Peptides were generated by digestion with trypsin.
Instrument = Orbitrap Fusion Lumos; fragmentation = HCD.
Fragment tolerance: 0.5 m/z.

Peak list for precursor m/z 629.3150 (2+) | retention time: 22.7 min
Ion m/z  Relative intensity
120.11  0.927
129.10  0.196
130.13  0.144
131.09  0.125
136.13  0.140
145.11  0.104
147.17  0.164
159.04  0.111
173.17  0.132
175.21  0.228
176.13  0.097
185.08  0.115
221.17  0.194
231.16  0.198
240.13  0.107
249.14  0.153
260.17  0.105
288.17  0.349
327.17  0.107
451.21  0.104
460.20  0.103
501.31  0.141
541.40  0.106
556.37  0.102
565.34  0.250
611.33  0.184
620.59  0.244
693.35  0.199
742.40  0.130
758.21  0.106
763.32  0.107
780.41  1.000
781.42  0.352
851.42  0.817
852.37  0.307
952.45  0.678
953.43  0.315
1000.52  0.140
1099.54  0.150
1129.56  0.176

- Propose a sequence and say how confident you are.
  GTFTASQNYLR (0.99)

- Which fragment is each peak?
  120.11: F immonium; 136.13: Y immonium; 159.04: b2; 175.21: y1; 288.17: y2; 451.21: y3; 460.20: b5-H2O; 541.40: y9-H2O 2+; 565.34: y4; 620.59: p-H2O 2+; 693.35: y5 or b7; 763.32: y6-NH3; 780.41: y6; 781.42: y6 13C; 851.42: y7; 852.37: y7 13C; 952.45: y8; 953.43: y8 13C; 1099.54: y9

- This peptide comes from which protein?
  Tumor necrosis factor receptor superfamily member 1A (Tnfrsf1a, P25118), residues 87 to 97.